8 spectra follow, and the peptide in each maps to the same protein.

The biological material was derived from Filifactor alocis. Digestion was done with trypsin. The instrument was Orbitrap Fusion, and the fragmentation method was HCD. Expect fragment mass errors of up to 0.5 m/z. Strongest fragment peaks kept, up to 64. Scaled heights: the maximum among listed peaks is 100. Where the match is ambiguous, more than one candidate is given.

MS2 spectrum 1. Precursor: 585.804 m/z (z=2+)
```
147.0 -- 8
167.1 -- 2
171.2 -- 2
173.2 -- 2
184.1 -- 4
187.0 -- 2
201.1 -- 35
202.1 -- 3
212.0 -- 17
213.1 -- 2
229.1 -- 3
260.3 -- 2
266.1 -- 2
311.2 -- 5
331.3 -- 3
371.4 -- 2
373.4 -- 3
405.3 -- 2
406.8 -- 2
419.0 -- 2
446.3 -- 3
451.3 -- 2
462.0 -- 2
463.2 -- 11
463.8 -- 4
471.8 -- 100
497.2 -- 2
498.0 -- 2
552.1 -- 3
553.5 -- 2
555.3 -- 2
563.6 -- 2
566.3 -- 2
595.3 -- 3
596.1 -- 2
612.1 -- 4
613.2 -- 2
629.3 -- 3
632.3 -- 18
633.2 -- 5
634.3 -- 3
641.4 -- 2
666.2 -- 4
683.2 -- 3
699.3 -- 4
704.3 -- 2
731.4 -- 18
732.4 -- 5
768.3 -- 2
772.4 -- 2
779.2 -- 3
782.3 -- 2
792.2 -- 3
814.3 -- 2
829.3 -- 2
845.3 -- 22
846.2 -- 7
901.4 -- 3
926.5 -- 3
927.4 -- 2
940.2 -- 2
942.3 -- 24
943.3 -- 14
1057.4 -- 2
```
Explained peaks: 147.0 -> y1; 260.3 -> y2; 331.3 -> y3; 446.3 -> y4; 632.3 -> y6; 731.4 -> y7; 845.3 -> y8; 942.3 -> y9; 471.8 -> y9(2+); 229.1 -> b2; 212.0 -> b2-NH3; 201.1 -> a2; 463.2 -> y9-H2O(2+) or y9-NH3(2+); 633.2 -> y6 iso1; 732.4 -> y7 iso1; 846.2 -> y8 iso1; 943.3 -> y9 iso1
Likeliest peptide: DIPNVGEDAIK
Confidence in the match: confident, 99%

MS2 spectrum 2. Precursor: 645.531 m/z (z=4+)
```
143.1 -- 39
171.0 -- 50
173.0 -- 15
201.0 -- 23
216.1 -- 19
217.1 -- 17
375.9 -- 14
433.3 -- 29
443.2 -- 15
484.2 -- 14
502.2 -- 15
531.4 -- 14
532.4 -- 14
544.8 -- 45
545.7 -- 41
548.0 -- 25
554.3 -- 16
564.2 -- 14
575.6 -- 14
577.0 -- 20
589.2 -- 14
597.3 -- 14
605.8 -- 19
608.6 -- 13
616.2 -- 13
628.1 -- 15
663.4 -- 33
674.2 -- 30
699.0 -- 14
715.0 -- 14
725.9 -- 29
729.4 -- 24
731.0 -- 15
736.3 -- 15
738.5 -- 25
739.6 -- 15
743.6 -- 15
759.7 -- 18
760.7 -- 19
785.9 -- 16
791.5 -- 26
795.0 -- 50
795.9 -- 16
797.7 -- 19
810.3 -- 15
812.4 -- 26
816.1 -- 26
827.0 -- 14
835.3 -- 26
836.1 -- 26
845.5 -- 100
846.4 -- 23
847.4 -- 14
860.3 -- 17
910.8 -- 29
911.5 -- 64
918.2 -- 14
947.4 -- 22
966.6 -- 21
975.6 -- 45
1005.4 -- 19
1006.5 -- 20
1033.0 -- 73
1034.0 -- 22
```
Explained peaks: 433.3 -> y3; 810.3 -> y6; 947.4 -> y7; 616.2 -> y9(2+); 674.2 -> y10(2+); 738.5 -> y11(2+); 795.0 -> y12(2+); 845.5 -> y13(2+); 910.8 -> y14(2+); 975.6 -> y15(2+); 1033.0 -> y16(2+); 171.0 -> b2; 743.6 -> b13(2+); 143.1 -> a2; 548.0 -> y4 or y8(2+)
Likeliest peptide: VAESQDEMTIEDHFHYVDEER
Confidence in the match: confident, 99%

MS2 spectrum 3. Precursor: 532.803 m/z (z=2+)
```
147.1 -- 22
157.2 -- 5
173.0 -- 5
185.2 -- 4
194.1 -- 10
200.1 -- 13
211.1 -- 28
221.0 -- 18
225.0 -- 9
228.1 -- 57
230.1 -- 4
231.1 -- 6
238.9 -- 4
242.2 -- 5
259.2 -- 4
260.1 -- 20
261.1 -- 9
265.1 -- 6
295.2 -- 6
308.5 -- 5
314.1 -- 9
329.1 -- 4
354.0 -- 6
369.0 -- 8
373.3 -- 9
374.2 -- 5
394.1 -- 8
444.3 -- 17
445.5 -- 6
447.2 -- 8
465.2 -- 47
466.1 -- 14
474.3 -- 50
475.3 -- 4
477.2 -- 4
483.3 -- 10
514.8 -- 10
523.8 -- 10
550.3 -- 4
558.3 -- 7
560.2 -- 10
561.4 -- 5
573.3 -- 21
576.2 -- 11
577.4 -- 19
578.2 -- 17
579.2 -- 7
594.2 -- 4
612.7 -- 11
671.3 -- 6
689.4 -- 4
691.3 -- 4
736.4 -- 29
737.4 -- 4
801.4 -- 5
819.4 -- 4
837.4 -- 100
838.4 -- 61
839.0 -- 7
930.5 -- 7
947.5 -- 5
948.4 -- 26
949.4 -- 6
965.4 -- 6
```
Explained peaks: 147.1 -> y1; 260.1 -> y2; 373.3 -> y3; 444.3 -> y4; 573.3 -> y5; 736.4 -> y6; 837.4 -> y7; 965.4 -> y8; 483.3 -> y8(2+); 228.1 -> b2; 329.1 -> b3; 242.2 -> y2-H2O; 819.4 -> y7-H2O; 947.5 -> y8-H2O; 948.4 -> y8-NH3; 211.1 -> b2-NH3; 200.1 -> a2; 474.3 -> y8-H2O(2+) or b4-H2O; 523.8 -> precursor-H2O(2+); 737.4 -> y6 iso1; 838.4 -> y7 iso1; 949.4 -> y8-NH3 iso1
Likeliest peptide: VQTYEAIIK
Confidence in the match: confident, 99%

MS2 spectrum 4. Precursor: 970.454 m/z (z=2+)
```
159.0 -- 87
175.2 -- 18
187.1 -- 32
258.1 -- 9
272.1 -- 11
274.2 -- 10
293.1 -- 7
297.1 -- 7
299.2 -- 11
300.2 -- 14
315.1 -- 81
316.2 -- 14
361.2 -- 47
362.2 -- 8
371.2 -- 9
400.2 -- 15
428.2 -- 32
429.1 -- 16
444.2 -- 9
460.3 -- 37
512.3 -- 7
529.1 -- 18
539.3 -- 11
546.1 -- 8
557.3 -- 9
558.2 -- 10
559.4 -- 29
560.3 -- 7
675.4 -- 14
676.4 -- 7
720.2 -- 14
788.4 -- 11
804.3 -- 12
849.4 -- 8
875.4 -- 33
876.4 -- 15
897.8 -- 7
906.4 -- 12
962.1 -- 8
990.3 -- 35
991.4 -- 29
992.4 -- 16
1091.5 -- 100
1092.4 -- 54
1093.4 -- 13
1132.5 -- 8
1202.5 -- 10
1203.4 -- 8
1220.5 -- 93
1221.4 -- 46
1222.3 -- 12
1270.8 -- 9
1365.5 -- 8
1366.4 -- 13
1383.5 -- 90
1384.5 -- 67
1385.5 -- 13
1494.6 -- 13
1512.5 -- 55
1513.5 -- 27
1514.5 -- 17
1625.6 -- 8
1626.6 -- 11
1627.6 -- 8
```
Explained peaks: 175.2 -> y1; 274.2 -> y2; 361.2 -> y3; 460.3 -> y4; 559.4 -> y5; 788.4 -> y7; 875.4 -> y8; 990.3 -> y9; 1091.5 -> y10; 546.1 -> y10(2+); 1220.5 -> y11; 1383.5 -> y12; 1512.5 -> y13; 1625.6 -> y14; 906.4 -> y15(2+); 315.1 -> b3; 428.2 -> b4; 557.3 -> b5; 720.2 -> b6; 849.4 -> b7; 1202.5 -> y11-H2O; 1365.5 -> y12-H2O; 1366.4 -> y12-NH3; 1494.6 -> y13-H2O; 804.3 -> y14-H2O(2+); 297.1 -> b3-H2O; 539.3 -> b5-H2O; 400.2 -> a4; 529.1 -> a5; 159.0 -> imm(W); 362.2 -> y3 iso1; 560.3 -> y5 iso1; 876.4 -> y8 iso1; 1092.4 -> y10 iso1; 1221.4 -> y11 iso1; 1384.5 -> y12 iso1; 1513.5 -> y13 iso1
Likeliest peptide: GAWLEYETDSNDVVSVR
Confidence in the match: confident, 99%

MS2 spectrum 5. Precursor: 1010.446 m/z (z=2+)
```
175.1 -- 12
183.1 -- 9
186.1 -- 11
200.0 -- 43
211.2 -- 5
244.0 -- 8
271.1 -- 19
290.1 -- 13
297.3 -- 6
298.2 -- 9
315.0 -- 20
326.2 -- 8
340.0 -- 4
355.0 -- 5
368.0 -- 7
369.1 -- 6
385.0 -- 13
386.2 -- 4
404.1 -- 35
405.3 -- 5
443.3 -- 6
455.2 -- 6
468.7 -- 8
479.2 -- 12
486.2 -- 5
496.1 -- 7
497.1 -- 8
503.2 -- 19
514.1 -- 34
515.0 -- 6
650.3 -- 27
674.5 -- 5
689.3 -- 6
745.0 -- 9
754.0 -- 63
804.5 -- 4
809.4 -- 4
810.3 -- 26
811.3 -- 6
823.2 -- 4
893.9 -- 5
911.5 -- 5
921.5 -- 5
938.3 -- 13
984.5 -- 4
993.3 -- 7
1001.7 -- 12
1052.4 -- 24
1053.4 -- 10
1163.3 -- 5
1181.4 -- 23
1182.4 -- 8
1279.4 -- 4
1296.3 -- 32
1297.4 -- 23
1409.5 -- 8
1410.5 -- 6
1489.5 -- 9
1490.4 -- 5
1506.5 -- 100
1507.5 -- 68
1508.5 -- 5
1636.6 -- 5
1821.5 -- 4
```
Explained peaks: 175.1 -> y1; 290.1 -> y2; 404.1 -> y3; 503.2 -> y4; 650.3 -> y5; 810.3 -> y6; 938.3 -> y7; 1052.4 -> y8; 1181.4 -> y9; 1296.3 -> y10; 1409.5 -> y11; 1506.5 -> y12; 754.0 -> y12(2+); 200.0 -> b2; 271.1 -> b3; 385.0 -> b4; 514.1 -> b5; 1163.3 -> y9-H2O; 1279.4 -> y10-NH3; 745.0 -> y12-H2O(2+); 809.4 -> y13-H2O(2+); 183.1 -> b2-NH3; 368.0 -> b4-NH3; 496.1 -> b5-H2O; 497.1 -> b5-NH3; 1489.5 -> y12-NH3 or a13; 1001.7 -> precursor-H2O(2+); 405.3 -> y3 iso1; 515.0 -> b5 iso1; 1053.4 -> y8 iso1; 1182.4 -> y9 iso1; 1297.4 -> y10 iso1; 1410.5 -> y11 iso1; 1507.5 -> y12 iso1
Likeliest peptide: AQANEPLDENQC(cam)FVNDR
Confidence in the match: confident, 99%

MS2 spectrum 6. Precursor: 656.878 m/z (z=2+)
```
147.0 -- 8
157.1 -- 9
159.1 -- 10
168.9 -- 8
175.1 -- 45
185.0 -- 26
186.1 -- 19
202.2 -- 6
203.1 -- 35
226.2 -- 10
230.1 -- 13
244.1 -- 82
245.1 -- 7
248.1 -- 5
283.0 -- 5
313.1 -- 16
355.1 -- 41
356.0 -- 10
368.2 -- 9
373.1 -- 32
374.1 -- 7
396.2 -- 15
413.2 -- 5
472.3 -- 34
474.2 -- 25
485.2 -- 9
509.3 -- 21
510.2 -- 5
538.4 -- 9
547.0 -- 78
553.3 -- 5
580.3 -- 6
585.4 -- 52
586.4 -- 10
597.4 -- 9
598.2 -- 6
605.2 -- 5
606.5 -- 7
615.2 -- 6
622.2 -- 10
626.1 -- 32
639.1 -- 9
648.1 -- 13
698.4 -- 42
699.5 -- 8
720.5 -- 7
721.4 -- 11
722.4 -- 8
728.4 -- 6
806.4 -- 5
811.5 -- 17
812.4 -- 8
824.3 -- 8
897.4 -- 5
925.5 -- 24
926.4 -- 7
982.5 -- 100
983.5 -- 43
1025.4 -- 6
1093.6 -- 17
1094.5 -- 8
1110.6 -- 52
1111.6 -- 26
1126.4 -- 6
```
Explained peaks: 147.0 -> y1; 244.1 -> y2; 373.1 -> y3; 472.3 -> y4; 585.4 -> y5; 698.4 -> y6; 811.5 -> y7; 925.5 -> y8; 982.5 -> y9; 1110.6 -> y10; 606.5 -> y11(2+); 203.1 -> b2; 615.2 -> b6; 728.4 -> b7; 226.2 -> y2-H2O; 355.1 -> y3-H2O; 1093.6 -> y10-NH3; 547.0 -> y10-H2O(2+); 185.0 -> b2-H2O; 313.1 -> b3-H2O; 485.2 -> b5-NH3; 824.3 -> b8-NH3; 175.1 -> a2; 474.2 -> a5; 597.4 -> y11-H2O(2+) or b6-H2O; 648.1 -> precursor-H2O(2+); 356.0 -> y3-H2O iso1; 374.1 -> y3 iso1; 586.4 -> y5 iso1; 699.5 -> y6 iso1; 812.4 -> y7 iso1; 926.4 -> y8 iso1; 983.5 -> y9 iso1; 1094.5 -> y10-NH3 iso1; 1111.6 -> y10 iso1
Likeliest peptide: TTQGNLLLVEPK
Confidence in the match: confident, 99%

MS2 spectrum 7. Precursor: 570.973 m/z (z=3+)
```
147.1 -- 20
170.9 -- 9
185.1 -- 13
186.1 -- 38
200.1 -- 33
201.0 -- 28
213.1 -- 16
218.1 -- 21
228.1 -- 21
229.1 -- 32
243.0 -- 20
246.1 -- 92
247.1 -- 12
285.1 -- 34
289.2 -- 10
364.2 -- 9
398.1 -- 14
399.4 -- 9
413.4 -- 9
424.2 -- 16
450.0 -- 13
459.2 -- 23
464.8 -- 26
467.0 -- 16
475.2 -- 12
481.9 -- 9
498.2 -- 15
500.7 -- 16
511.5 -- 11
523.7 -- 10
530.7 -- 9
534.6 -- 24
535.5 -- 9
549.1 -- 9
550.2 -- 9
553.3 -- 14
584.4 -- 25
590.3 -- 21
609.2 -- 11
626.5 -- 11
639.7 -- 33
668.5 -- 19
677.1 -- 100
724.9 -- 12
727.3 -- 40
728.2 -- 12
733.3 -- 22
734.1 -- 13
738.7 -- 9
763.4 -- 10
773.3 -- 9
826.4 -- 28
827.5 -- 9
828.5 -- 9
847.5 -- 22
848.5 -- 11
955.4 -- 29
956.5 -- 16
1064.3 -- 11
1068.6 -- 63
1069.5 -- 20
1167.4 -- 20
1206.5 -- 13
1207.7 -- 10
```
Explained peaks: 147.1 -> y1; 218.1 -> y2; 289.2 -> y3; 459.2 -> y5; 590.3 -> y6; 727.3 -> y7; 364.2 -> y7(2+); 826.4 -> y8; 955.4 -> y9; 1068.6 -> y10; 534.6 -> y10(2+); 1167.4 -> y11; 584.4 -> y11(2+); 677.1 -> y13(2+); 733.3 -> y14(2+); 246.1 -> b2; 200.1 -> y2-H2O; 228.1 -> b2-H2O; 398.1 -> b4-H2O; 728.2 -> y7 iso1; 827.5 -> y8 iso1; 956.5 -> y9 iso1; 1069.5 -> y10 iso1
Likeliest peptide: MNIGQVLEVHMGLAAK
Confidence in the match: confident, 99%

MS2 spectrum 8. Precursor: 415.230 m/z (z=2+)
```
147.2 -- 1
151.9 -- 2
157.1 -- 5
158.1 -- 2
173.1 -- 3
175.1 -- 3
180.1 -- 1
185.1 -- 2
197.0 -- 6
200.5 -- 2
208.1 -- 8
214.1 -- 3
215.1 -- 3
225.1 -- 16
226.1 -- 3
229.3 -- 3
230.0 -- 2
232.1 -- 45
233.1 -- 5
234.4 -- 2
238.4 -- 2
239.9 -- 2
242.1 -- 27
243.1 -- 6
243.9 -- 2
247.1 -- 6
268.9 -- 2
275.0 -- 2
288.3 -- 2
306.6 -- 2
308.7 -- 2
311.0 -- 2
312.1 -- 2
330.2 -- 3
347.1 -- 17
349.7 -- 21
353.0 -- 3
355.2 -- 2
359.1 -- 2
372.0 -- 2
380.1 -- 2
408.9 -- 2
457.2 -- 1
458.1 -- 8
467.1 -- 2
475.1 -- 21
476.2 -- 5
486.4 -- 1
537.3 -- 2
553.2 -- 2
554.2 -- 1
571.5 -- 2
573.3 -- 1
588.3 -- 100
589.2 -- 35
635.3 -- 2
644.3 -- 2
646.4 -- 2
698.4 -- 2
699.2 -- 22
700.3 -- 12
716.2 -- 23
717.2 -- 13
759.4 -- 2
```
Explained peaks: 175.1 -> y1; 232.1 -> y2; 347.1 -> y3; 475.1 -> y4; 588.3 -> y5; 716.2 -> y6; 242.1 -> b2; 157.1 -> y1-H2O; 215.1 -> y2-NH3; 458.1 -> y4-NH3; 699.2 -> y6-NH3; 349.7 -> y6-H2O(2+); 225.1 -> b2-NH3; 476.2 -> y4 iso1; 589.2 -> y5 iso1; 700.3 -> y6-NH3 iso1; 717.2 -> y6 iso1
Likeliest peptide: IQLQDGR
Confidence in the match: confident, 99%

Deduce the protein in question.
DNA-directed RNA polymerase subunit beta (rpoB, E8RK56).

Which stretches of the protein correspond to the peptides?
GAWLEYETDSNDVVSVR (174-190), AQANEPLDENQCFVNDR (603-619), TTQGNLLLVEPK (624-635), DIPNVGEDAIK (833-843), MNIGQVLEVHMGLAAK (987-1002), IQLQDGR (1036-1042), VQTYEAIIK (1128-1136), VAESQDEMTIEDHFHYVDEER (1175-1195).

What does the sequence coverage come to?
110 of 1244 residues (9%).